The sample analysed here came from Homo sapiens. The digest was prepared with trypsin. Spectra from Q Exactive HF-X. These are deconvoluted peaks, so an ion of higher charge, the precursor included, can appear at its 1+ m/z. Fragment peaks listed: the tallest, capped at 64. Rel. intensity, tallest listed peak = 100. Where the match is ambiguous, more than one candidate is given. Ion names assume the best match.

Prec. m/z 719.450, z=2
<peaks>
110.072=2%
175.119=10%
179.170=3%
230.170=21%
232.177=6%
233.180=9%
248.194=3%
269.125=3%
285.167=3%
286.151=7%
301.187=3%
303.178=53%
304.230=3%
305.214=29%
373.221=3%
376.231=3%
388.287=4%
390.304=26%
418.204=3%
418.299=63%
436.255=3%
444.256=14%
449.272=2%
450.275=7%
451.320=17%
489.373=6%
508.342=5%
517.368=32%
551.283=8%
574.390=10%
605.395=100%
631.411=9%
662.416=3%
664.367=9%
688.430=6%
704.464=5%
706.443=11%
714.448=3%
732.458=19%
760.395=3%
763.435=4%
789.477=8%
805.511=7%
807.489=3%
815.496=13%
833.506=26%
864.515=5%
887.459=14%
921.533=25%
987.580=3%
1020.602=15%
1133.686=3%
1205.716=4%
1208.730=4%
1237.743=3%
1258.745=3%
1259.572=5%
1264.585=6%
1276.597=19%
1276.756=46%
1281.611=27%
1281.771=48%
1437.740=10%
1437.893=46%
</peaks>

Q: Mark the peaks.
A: 605.395 y_3; 418.299 b_1; 1437.893 precursor; 517.368 b_2; 305.214 intact tag; 833.506 b_6; 390.304 a_1; 921.533 y_7; 732.458 b_5; 451.320 y_1; 1020.602 y_8; 815.496 b_6-H2O; 706.443 y_4; 574.390 b_3; 631.411 b_4; 789.477 y_5-H2O; 805.511 a_6; 688.430 y_4-H2O; 489.373 a_2; 864.515 y_6; 704.464 a_5; 508.342 y_2; 807.489 y_5; 714.448 b_5-H2O; 987.580 b_8

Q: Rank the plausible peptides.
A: (tmtpro)-LVGGTTPGK(tmtpro) [0.99]